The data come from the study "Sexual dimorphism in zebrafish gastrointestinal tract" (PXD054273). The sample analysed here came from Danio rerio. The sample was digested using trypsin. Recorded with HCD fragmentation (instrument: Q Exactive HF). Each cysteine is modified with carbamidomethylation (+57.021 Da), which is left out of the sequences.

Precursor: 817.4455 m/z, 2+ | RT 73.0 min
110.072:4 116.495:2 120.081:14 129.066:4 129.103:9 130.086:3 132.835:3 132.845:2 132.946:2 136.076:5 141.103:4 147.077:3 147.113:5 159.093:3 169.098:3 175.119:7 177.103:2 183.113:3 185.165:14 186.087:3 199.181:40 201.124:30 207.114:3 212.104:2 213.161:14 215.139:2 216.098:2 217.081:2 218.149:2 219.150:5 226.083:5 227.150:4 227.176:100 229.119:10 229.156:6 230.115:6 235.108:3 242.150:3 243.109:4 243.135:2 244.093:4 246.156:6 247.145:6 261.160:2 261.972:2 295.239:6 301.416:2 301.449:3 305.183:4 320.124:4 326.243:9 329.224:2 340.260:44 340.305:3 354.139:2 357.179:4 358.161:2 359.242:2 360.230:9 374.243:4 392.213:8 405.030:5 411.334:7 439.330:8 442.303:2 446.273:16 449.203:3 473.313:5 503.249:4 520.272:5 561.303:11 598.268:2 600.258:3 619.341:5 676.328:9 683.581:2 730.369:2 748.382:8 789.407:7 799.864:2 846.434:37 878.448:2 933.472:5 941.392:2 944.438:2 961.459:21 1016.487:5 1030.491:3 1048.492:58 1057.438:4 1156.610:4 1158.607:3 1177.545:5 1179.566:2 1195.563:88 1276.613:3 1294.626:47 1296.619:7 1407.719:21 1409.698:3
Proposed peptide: ILIVFSDGLDDSIAR (firm, 99%)
Modified residues: none | Formula: C73H120N18O24 | Monoisotopic mass: 1632.8723 Da | Mass error: +2.5 ppm | Intensity explained: 75% | Backbone bonds with an ion: 13 of 14 | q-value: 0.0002 | Taxon: Danio rerio | Residues the ladder does not order: none
Assigned peaks: Imm-F = 120.081 | y1 = 175.119 | SI-H2O internal = 183.113 | IV-CO internal = 185.165 | a2 = 199.181 | SI internal = 201.124 | FS-CO internal = 207.114 | IV internal = 213.161 | VF-CO internal = 219.150 | b2 = 227.176 | LD internal = 229.119 | FS internal = 235.108 | y2 = 246.156 | VF internal = 247.145 | LIV internal = 326.243 | b3 = 340.260 | y3 = 359.242 | IVF internal = 360.230 | a4 = 411.334 | b4 = 439.330 | y4 = 446.273 | VFSD internal = 449.203 | LIVF internal = 473.313 | y5 = 561.303 | y6 = 676.328 | y7 = 789.407 | y8 = 846.434 | y9-NH3 = 944.438 | y9 = 961.459 | y10-H2O = 1030.491 | y10 = 1048.492 | y11-H2O = 1177.545 | y11 = 1195.563 | y12-H2O = 1276.613 | y12 = 1294.626 | y13 = 1407.719